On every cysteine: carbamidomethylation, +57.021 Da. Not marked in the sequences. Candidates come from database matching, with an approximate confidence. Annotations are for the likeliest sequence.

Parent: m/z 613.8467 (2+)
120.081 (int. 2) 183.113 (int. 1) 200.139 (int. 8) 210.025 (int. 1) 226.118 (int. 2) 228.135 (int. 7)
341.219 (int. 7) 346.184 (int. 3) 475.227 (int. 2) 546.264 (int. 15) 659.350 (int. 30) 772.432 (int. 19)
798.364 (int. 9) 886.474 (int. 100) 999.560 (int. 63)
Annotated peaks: 346.184 is y3, 475.227 is y4, 546.264 is y5, 659.350 is y6, 772.432 is y7, 886.474 is y8, 999.560 is y9, 228.135 is b2, 341.219 is b3, 200.139 is a2
Top hit: NLINLLAENGR, firm
Chemical formula: C52H91N17O17 | Monoisotopic mass: 1225.6779 Da | Mass error: +0.8 ppm | Intensity explained: 95% | Protein match: ATP synthase peripheral stalk subunit OSCP, mitochondrial (ATP5PO, P48047) | Neutral mass: 1225.679 Da

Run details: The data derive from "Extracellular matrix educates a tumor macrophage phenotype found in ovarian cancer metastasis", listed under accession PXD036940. Sample organism: Homo sapiens. The study asks whether the tumor extracellular matrix directly educates tumor-associated macrophage phenotypes in ovarian cancer omental metastasis. Patient metastatic tissues were decellularized, and their ECM composition was profiled by ECM-focused proteomics; these profiles were grouped into ECM composition groups and related to disease score and immune cell counts. Monocytes were then cultured on the decellularized tissues. Conditions of this sample: clinical group: ovarian cancer metastasis; extract: ECM enrichment, urea solubilization, trypsin digest. The protease here was trypsin. Tandem mass spectra were obtained on Q Exactive.